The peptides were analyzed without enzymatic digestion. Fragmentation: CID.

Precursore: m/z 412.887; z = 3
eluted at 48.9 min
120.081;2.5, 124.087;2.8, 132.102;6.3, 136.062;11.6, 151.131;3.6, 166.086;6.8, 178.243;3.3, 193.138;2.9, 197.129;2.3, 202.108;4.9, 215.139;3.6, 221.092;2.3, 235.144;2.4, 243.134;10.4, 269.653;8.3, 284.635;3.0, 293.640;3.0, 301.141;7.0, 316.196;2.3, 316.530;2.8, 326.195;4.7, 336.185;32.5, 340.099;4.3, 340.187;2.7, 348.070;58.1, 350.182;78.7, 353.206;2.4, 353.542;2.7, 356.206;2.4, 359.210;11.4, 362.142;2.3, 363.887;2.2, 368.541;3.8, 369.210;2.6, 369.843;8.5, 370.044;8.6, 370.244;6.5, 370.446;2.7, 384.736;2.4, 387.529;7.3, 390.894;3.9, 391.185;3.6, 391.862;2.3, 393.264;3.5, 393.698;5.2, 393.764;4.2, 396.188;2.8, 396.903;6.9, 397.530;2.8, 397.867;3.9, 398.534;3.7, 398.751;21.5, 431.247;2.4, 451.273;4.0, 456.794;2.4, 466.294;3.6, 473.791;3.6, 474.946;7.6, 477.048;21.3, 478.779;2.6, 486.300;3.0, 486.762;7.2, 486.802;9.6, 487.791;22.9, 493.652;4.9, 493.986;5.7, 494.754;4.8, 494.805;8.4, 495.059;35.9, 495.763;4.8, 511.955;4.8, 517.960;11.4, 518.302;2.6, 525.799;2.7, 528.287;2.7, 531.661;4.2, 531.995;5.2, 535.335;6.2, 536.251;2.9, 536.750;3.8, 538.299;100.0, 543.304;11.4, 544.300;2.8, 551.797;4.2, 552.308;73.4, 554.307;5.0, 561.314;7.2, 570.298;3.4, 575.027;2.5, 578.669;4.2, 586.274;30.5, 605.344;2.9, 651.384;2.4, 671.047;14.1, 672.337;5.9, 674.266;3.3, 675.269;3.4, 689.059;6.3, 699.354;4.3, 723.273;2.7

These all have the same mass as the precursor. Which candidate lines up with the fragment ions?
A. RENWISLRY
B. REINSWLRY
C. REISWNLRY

Chosen: A (RENWISLRY).

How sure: 0.95
Ions assigned:
269.653	y4++
284.635	b4-H2O++
293.640	b4++
326.195	y5++
350.182	b5++
393.698	b6++
528.287	b8++
538.299	y4
586.274	b4
651.384	y5
699.354	b5